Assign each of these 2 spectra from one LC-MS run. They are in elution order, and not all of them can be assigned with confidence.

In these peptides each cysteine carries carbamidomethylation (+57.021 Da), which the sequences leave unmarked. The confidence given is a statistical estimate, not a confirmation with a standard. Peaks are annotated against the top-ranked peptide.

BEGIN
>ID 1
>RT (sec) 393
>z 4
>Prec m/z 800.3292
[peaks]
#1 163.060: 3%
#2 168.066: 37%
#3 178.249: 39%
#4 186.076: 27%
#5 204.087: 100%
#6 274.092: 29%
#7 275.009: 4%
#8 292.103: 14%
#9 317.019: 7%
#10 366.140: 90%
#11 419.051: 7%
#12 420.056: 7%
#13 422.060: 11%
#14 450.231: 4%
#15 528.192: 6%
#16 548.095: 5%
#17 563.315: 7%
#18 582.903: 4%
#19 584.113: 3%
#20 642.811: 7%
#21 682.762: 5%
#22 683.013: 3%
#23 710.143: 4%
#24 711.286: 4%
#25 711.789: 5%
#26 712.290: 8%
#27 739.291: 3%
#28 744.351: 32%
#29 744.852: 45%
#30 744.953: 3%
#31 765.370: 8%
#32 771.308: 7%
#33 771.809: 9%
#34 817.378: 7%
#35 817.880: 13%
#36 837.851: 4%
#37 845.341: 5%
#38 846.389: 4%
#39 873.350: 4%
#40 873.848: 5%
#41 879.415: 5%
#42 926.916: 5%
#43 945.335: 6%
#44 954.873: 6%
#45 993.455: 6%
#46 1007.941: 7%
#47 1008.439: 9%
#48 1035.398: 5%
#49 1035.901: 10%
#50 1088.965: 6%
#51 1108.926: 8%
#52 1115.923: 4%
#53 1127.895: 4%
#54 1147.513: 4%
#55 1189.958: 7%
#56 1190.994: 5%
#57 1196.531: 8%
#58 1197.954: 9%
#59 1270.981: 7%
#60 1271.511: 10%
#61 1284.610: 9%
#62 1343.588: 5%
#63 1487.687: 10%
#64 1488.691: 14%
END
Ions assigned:
450.231	y4
563.315	y5 +I
765.370	y7 +SD
879.415	y8 +N
993.455	y9 +N
817.378	b7-H2O
168.066	oxonium HexNAc-2H2O
186.076	oxonium HexNAc-H2O
204.087	oxonium HexNAc
274.092	oxonium NeuAc-H2O
292.103	oxonium NeuAc
366.140	oxonium HexHexNAc
528.192	oxonium Hex2HexNAc
642.811	Y0 2+
744.351	Y1 2+
926.916	Y3 2+
1007.941	Y4 2+
1088.965	Y5 2+
1284.610	Y0
1487.687	Y1
744.852	Y1 2+ isotope
1008.439	Y4 2+ isotope
1488.691	Y1 isotope
Peptide: YKNNSDISSTR with an N-glycan of about 1914 Da, composition not settled (prob. 0.90)

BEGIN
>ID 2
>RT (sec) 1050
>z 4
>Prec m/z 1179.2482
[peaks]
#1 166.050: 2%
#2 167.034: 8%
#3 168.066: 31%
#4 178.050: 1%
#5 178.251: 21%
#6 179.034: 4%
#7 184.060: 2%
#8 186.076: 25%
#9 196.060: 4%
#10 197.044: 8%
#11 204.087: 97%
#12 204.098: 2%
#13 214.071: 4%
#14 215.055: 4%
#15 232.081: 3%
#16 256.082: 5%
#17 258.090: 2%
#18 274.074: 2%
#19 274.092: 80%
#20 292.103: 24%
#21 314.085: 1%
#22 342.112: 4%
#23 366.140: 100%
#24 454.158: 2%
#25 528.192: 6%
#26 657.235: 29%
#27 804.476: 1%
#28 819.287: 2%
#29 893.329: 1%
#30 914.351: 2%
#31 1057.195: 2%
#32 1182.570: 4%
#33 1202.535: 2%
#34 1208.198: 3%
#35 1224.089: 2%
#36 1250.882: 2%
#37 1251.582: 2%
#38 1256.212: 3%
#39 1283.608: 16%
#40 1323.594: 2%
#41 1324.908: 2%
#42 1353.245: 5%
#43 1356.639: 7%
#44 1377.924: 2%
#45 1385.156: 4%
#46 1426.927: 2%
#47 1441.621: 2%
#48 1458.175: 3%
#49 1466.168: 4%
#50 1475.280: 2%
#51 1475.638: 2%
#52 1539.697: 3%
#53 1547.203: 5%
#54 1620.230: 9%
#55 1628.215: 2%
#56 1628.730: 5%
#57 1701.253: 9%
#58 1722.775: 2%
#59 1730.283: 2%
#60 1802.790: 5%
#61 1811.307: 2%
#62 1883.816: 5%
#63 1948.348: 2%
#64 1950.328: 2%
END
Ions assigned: no assignments
Peptide: no peptide assigned

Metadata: The material is from Homo sapiens. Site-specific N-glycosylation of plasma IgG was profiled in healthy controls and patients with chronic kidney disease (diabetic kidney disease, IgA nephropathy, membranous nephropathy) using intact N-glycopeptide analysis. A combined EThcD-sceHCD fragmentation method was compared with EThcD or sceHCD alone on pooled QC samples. The proteins had been digested by trypsin. Acquisition: HCD on Orbitrap Fusion Lumos.